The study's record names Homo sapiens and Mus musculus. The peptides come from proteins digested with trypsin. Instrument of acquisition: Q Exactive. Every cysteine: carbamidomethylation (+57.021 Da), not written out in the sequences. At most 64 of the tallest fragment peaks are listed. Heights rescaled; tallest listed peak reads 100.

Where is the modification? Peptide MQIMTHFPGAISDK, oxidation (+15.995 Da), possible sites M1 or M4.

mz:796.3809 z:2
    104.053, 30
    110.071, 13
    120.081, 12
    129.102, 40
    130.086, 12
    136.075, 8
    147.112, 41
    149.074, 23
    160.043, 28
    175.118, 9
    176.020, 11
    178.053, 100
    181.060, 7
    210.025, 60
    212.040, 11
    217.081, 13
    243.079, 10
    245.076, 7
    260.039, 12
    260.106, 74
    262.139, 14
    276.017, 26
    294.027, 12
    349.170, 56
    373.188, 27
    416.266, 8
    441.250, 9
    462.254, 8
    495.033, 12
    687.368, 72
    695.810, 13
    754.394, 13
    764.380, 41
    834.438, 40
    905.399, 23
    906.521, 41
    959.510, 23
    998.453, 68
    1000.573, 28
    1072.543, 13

The peptide is MQIM(+15.99)THFPGAISDK, with the modification on M4. Take b2 at 260.106 and b3 at 373.188: this evidence fits M4 and not M1.

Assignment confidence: 99%
Ions assigned:
m/z 104.053: imm(M)
m/z 110.071: imm(H)
m/z 120.081: imm(F)
m/z 129.102: y1-H2O
m/z 130.086: y1-NH3
m/z 147.112: y1
m/z 243.079: b2-NH3
m/z 260.106: b2
m/z 262.139: y2
m/z 349.170: y3
m/z 373.188: b3
m/z 462.254: y4
m/z 687.368: y7
m/z 764.380: p-CH4SO++
m/z 834.438: y8
m/z 905.399: b7
m/z 1072.543: y10